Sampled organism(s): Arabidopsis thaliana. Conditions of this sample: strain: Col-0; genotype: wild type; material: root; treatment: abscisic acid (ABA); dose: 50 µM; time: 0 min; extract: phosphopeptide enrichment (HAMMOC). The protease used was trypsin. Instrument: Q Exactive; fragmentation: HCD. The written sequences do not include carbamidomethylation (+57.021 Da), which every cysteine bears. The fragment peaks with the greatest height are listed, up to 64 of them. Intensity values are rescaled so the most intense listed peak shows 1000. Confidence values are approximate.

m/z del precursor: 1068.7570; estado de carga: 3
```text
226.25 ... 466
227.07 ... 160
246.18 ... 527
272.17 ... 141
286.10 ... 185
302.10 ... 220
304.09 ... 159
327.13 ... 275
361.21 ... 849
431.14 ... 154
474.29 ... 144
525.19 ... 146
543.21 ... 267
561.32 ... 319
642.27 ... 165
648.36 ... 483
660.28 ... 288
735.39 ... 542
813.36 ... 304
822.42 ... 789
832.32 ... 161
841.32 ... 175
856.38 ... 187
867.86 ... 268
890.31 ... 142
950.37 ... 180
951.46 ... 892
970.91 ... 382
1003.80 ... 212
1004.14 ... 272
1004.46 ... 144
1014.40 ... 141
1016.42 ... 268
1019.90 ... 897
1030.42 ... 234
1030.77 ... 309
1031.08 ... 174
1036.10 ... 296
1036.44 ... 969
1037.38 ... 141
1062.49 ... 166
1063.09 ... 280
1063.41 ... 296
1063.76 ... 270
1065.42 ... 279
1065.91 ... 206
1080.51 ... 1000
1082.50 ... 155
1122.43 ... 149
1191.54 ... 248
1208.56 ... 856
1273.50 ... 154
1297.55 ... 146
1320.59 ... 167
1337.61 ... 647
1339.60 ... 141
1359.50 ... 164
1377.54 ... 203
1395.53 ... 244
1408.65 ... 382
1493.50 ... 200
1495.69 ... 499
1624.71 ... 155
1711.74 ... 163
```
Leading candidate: ESQSEVKS[Phospho]NS[Phospho]DAASESAEQEESSSSIDVK - toss-up, 40%; else ESQS[Phospho]EVKS[Phospho]NSDAASESAEQEESSSSIDVK - long shot, 20%; else ESQS[Phospho]EVKSNS[Phospho]DAASESAEQEESSSSIDVK - long shot, 15%; else ES[Phospho]QSEVKS[Phospho]NSDAASESAEQEESSSSIDVK - long shot, 10%; else something else - long shot, 15%
The doubt is over which residue is modified.
Observed mass: 3203.249 Da
Annotated peaks (best match): 246.18 y_2, 361.21 y_3, 474.29 y_4, 561.32 y_5, 648.36 y_6, 735.39 y_7, 822.42 y_8, 951.46 y_9, 1080.51 y_10, 1208.56 y_11, 1337.61 y_12, 1408.65 y_13, 1495.69 y_14, 1624.71 y_15, 1711.74 y_16, 856.38 y_16^2, 660.28 b_6, 1062.49 y_10-18, 1191.54 y_11-17, 1320.59 y_12-17, 327.13 b_3-18, 543.21 b_5-18, 642.27 b_6-18, 1395.53 b_13-98, 1036.10 prec-98^3, 1063.09 prec-17^3, 1036.44 prec-98^3 iso1